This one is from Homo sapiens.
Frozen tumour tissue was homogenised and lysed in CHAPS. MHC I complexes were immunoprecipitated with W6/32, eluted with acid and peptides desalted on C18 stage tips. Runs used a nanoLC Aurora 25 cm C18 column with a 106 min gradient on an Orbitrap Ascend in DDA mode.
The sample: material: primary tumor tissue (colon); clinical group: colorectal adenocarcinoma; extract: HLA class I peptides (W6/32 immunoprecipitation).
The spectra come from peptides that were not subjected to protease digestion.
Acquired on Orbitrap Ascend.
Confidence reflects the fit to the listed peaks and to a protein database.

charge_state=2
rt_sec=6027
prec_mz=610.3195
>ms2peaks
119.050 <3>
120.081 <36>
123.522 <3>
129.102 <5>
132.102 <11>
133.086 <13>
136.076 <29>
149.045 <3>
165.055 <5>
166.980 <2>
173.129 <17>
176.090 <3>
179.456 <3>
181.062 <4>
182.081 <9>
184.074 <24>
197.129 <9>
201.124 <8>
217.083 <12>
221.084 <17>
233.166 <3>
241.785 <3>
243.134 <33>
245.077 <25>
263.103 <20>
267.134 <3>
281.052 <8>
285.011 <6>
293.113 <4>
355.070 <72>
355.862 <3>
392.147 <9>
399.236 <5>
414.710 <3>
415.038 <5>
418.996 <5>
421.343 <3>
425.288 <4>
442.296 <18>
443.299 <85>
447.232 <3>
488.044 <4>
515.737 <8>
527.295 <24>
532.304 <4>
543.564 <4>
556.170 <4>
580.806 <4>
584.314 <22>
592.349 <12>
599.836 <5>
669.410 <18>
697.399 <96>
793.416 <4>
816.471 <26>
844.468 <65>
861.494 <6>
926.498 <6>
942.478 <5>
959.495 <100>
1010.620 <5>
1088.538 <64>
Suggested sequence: REIQGLFDEL [near certain, 99%]
Monoisotopic mass: 1218.6245 Da
Error: -0.0 ppm
Explained intensity: 54%
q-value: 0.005
Protein: Mitogen-activated protein kinase kinase kinase 11 (MAP3K11, Q16584)
Measured neutral mass: 1218.624 Da
Residues whose order the peaks leave open: R1-I3
Ions assigned: 120.081 imm F; 132.102 y1; 217.083 DE-CO internal; 243.134 y2-H2O; 245.077 DE internal; 263.103 FD internal; 392.147 FDE internal; 399.236 b3; 527.295 b4; 584.314 b5; 697.399 b6; 816.471 a7; 844.468 b7; 959.495 b8; 1088.538 b9